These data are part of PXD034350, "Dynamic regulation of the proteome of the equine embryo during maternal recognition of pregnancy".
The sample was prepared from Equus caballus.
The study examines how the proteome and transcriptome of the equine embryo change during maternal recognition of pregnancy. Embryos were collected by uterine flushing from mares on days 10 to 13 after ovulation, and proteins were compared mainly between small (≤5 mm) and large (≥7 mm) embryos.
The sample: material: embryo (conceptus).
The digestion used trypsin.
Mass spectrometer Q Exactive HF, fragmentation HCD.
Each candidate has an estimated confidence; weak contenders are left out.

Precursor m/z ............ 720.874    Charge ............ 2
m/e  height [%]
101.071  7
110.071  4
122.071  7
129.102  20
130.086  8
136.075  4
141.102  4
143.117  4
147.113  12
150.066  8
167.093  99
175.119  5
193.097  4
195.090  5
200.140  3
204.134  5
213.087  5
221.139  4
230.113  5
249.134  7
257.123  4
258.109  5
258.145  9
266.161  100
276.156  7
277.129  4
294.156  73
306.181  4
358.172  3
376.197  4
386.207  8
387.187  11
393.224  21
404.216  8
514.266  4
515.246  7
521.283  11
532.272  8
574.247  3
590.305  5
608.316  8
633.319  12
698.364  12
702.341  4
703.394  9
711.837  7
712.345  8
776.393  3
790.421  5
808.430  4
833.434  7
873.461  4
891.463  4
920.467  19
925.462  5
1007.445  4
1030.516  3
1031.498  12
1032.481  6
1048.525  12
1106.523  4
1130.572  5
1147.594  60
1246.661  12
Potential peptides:
1. H(cam)VVQSLSTQQEK (low)
2. (cam)-HVVQSLSTQQEK (very low)
Localization is not certain.
Neutral mass: 1439.733 Da
Peaks accounted for (first sequence): y1 at 147.113, y2 at 276.156, y3 at 404.216, y4 at 532.272, y5 at 633.319, y7 at 833.434, y8 at 920.467, y9 at 1048.525, y10 at 1147.594, y11 at 1246.661, b2 at 294.156, b3 at 393.224, b4 at 521.283, b5 at 608.316, b7 at 808.430, y1-H2O at 129.102, y1-NH3 at 130.086, y2-H2O at 258.145, y3-H2O at 386.207, y3-NH3 at 387.187, y4-H2O at 514.266, y4-NH3 at 515.246, y6-H2O at 702.341, y9-H2O at 1030.516, y9-NH3 at 1031.498, y10-NH3 at 1130.572, b5-H2O at 590.305, b6-H2O at 703.394, b7-H2O at 790.421, b8-H2O at 891.463, a1 at 167.093, a2 at 266.161, int TQ at 230.113, int QQ at 257.123, int QE at 258.109, int TQQ at 358.172, immonium Q at 101.071, immonium H at 110.071